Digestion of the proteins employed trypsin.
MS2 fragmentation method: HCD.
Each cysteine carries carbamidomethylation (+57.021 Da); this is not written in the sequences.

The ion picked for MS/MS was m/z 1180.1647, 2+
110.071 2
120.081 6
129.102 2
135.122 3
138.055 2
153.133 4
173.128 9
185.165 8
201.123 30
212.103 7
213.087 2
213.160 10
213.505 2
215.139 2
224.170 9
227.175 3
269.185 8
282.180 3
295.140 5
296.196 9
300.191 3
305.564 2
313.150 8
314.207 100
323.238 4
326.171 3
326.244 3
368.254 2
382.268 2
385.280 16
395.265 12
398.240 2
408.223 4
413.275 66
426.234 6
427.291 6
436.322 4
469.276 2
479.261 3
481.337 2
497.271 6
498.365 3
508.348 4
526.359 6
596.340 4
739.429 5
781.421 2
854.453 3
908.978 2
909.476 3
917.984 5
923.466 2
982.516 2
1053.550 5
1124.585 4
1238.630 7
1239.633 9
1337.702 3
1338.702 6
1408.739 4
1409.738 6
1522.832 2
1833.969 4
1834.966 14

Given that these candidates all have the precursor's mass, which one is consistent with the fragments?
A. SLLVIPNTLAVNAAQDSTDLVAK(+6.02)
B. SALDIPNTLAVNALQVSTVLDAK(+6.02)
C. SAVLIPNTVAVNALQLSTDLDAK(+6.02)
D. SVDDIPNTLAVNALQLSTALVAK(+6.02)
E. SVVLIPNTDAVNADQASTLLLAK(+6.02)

The answer is SLLVIPNTLAVNAAQDSTDLVAK(+6.02), option A. Ion matches (b and y): 17 for A, 3 for B, 2 for C, 5 for D and 3 for E.

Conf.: 0.99
Assignments: 135.12 y1-H2O+; 153.13 y1+; 173.13 a2+; 185.17 internal LV-CO; 201.12 b2+; 212.10 internal PN; 213.16 internal LV; 215.14 internal TL; 224.17 y2+; 227.18 internal LL; 295.14 internal PNT-H2O; 296.20 b3-H2O+; 313.15 internal PNT; 314.21 b3+; 323.24 y3+; 326.24 internal LLV; 385.28 a4+; 395.27 b4-H2O+; 398.24 internal LAVN; 413.28 b4+; 426.23 internal IPNT; 436.32 y4+; 497.27 internal PNTLA; 498.37 a5+; 508.35 b5-H2O+; 526.36 b5+; 596.34 internal PNTLAV; 739.43 y7+; 854.45 y8+; 908.98 y18-NH3++; 909.48 y18-NH3++ iso1; 982.52 y9+; 1053.55 y10+; 1124.59 y11+; 1238.63 y12+; 1239.63 y12+ iso1; 1337.70 y13+; 1408.74 y14+; 1409.74 y14+ iso1; 1833.97 y18+